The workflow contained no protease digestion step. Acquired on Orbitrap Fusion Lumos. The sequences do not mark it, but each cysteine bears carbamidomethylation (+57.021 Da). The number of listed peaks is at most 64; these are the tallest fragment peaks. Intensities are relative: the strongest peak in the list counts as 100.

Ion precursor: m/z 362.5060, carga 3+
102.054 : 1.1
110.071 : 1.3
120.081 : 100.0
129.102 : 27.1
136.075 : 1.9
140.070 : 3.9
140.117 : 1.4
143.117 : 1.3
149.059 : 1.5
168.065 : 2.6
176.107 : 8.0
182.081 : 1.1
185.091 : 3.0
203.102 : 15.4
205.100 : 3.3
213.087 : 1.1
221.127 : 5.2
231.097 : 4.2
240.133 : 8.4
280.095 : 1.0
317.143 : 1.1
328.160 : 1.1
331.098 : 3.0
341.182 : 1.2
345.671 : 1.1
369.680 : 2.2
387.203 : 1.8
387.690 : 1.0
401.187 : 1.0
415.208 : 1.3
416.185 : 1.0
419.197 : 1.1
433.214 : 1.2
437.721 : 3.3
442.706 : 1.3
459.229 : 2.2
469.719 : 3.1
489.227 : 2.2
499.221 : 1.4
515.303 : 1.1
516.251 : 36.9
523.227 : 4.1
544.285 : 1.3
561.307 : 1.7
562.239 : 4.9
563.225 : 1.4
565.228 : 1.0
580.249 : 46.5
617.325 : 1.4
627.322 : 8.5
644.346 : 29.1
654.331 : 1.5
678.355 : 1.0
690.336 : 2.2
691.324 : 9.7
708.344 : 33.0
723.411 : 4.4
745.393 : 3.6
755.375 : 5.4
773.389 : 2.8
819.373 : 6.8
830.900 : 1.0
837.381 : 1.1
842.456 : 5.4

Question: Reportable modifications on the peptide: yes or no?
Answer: Yes, list oxidation on M9.

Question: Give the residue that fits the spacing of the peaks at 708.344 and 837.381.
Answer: The gap amounts to 129.037; the matching residue is glutamate (E) at residue mass 129.043.

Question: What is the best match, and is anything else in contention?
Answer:
1) FTEKGSRNM(ox) (firm)

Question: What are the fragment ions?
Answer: 280.095: y2; 523.227: y4; 580.249: y5; 708.344: y6; 837.381: y7; 419.197: y7++; 469.719: y8++; 459.229: y4-CH4SO; 516.251: y5-CH4SO; 562.239: y5-H2O; 563.225: y5-NH3; 644.346: y6-CH4SO; 690.336: y6-H2O; 345.671: y6-H2O++; 773.389: y7-CH4SO; 819.373: y7-H2O; 437.721: y8-CH4SO++; 489.227: b4-NH3; 317.143: b6-NH3++; 221.127: a2; 203.102: internal-TE-CO; 213.087: internal-TE-H2O; 231.097: internal-TE; 102.054: immonium E; 120.081: immonium F